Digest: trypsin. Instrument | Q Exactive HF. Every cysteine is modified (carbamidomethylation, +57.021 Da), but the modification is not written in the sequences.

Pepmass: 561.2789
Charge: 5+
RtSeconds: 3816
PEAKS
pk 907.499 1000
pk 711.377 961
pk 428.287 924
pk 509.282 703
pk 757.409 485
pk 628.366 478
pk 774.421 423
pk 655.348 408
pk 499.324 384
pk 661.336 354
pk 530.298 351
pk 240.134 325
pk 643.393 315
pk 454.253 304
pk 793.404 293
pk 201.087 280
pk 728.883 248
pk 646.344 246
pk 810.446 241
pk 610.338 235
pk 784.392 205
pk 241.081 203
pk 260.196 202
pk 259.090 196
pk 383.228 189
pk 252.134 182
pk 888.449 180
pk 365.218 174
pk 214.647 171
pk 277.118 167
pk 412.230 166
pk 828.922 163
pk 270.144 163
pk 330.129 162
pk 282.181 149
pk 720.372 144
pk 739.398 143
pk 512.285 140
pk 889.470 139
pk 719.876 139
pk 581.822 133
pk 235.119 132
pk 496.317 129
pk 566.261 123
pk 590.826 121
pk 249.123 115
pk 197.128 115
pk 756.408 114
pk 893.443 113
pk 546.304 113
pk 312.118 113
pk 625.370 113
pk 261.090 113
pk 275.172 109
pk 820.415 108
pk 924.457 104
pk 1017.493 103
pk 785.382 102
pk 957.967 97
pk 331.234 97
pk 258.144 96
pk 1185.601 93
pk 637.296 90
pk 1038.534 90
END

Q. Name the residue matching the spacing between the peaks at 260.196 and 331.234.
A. The spacing comes out at 71.038. That corresponds to alanine (A), residue mass 71.037.

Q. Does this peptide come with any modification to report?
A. No modification to report.

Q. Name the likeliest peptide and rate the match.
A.
  EKKPAAHVFTAEFEAEEMEEAPAIK, probability 99%

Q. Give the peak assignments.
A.
mz,ion
428.287,y4
757.409,y7
628.366,y6
655.348,b12++
499.324,y5
240.134,b2-H2O
793.404,b14++
201.087,internal AE
728.883,b13++
646.344,b12-H2O++
784.392,b14-H2O++
241.081,internal EE-H2O
260.196,y2
259.090,internal EE
888.449,y8
214.647,y4++
277.118,internal EF
828.922,b15++
330.129,internal EAE
720.372,b13-NH3++
739.398,y7-H2O
719.876,b13-H2O++
581.822,b11-H2O++
590.826,b11++
249.123,internal FT
893.443,b16++
546.304,b10-H2O++
312.118,internal EAE-H2O
625.370,b6
261.090,internal EM
820.415,b15-NH3++
1017.493,y9
957.967,b17++
331.234,y3
258.144,b2
Likely co-fragmented peptide: IPATIFMPVTTPHQK (3+, m/z 560.98): y2 275.172, b3 282.181, b4 383.228, y3 412.230, y4 509.282, y6 711.377, b7 774.421, y7 810.446, y8 907.499, y9 1038.534, y10 1185.601